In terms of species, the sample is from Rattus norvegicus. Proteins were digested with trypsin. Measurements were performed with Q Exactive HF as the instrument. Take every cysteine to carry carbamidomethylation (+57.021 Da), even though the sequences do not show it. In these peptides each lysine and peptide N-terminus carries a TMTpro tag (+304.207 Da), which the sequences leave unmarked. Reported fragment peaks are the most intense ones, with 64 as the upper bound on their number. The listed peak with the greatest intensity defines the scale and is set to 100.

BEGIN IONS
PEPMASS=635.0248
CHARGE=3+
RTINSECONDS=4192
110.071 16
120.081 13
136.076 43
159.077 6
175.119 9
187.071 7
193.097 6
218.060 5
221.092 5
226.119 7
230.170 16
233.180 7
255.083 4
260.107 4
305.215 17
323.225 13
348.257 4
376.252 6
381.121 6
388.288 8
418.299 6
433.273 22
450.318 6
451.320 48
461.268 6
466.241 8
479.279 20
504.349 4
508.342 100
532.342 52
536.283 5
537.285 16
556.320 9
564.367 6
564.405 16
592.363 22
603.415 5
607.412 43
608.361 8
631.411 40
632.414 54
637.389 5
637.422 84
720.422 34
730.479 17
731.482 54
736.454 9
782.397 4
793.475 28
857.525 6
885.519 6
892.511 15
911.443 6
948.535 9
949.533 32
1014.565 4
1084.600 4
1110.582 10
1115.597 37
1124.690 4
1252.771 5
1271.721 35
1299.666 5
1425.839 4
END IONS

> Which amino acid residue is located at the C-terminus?
Lysine, i.e. K.

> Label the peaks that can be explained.
451.320 -> y1 +K | 508.342 -> y2 +G | 607.412 -> y3 +V | 736.454 -> y4 +E | 793.475 -> y5 +G | 433.273 -> b1 +Q | 532.342 -> b2 +V | 631.411 -> b3 +V | 730.479 -> b4 +V | 504.349 -> a2 | 603.415 -> a3 | 381.121 -> internal CGY | 136.076 -> immonium Y | 305.215 -> whole tag

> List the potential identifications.
  QVVVCGYGEVGK, very high

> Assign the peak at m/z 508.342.
m/z 508.342 = y2; the last 2 residues (GK), charge 1+.

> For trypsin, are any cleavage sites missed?
The peptide contains none.

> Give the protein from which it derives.
S-adenosylhomocysteine hydrolase-like protein 1 (Ahcyl1, B5DFN2), residues 266 to 277 (not unique: other genes encoding it, 1).